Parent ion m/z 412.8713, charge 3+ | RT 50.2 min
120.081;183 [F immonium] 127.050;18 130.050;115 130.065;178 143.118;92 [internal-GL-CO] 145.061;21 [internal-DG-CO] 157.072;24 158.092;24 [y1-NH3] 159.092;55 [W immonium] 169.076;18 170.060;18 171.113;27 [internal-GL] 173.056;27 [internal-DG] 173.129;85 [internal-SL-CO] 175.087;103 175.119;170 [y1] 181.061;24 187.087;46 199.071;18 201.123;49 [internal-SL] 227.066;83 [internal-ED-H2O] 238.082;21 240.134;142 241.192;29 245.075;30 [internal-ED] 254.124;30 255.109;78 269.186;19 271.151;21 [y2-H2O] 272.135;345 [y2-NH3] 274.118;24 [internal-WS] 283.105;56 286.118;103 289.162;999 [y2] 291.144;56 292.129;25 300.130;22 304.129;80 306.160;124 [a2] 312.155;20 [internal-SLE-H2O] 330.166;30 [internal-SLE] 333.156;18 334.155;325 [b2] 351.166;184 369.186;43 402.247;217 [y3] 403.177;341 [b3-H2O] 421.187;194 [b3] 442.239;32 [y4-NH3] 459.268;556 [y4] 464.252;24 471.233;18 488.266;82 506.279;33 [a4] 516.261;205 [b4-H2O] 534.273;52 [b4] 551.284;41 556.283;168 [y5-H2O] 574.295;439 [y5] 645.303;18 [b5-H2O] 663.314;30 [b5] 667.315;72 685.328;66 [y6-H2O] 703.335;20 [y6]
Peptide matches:
* FWSLEDGLNR (near certain, 99%)
Mods: none; Error: -1.1 ppm; Share of listed intensity explained: 75%; Species: Homo sapiens; Neutral mass: 1235.592 Da

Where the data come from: The material is from Homo sapiens. Proteins were digested with trypsin. Ions fragmented via HCD.